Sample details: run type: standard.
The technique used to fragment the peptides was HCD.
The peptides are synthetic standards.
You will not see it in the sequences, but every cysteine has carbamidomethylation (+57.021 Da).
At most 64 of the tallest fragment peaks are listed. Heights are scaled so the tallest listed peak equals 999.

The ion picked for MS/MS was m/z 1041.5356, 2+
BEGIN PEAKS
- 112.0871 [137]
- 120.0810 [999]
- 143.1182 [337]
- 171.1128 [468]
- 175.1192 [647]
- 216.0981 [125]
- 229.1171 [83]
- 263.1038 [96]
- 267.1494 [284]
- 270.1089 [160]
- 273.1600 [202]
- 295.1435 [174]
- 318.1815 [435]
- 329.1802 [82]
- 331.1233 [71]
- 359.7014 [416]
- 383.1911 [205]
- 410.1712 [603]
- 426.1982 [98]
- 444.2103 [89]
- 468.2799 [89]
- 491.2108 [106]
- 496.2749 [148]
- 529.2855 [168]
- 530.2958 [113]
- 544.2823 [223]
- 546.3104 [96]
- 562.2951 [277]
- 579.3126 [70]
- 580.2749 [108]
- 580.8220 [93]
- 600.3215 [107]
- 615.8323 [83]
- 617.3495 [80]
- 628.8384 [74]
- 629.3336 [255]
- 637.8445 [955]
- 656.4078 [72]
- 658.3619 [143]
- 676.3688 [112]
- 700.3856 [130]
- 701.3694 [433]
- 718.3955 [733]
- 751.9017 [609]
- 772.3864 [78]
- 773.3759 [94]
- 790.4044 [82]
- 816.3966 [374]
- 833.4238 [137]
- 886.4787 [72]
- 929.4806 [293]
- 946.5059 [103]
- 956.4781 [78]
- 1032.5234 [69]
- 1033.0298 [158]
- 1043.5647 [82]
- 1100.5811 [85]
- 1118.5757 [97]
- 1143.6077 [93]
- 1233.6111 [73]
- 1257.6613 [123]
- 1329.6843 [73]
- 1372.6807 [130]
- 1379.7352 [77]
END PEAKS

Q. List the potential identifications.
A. AVFFDLDNTLIDTAGASRR
Assignment confidence: 99%

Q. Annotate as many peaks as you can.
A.
112.0871,R-17 immonium
120.0810,F immonium
143.1182,a2
171.1128,b2
175.1192,y1
216.0981,int(NT)
229.1171,int(DL)
263.1038,int(FD)
267.1494,int(FF-28)
295.1435,int(FF)
318.1815,b3
329.1802,int(NTL)
331.1233,int(DNT)
410.1712,int(FFD)
444.2103,int(LDNT)
491.2108,int(FDLD)
529.2855,y5-17
530.2958,y10^2
546.3104,y5
580.2749,b5
580.8220,y11^2
600.3215,y6-17
617.3495,y6
628.8384,y12-18^2
629.3336,y12-17^2
637.8445,y12^2
700.3856,y7-18
701.3694,y7-17
718.3955,y7
751.9017,y14^2
816.3966,y8-17
833.4238,y8
929.4806,y9-17
946.5059,y9
956.4781,y17^2
1032.5234,prec-18^2
1033.0298,prec-17^2
1143.6077,y11-17
1257.6613,y12-17
1372.6807,y13-17

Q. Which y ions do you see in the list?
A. y1, y5, y6, y7, y8, y9, y10, y11, y12, y14 and y17.

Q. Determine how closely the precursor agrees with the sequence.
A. Error +1.2 ppm vs. calculated m/z 1041.5344.

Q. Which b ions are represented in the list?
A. b2, b3 and b5.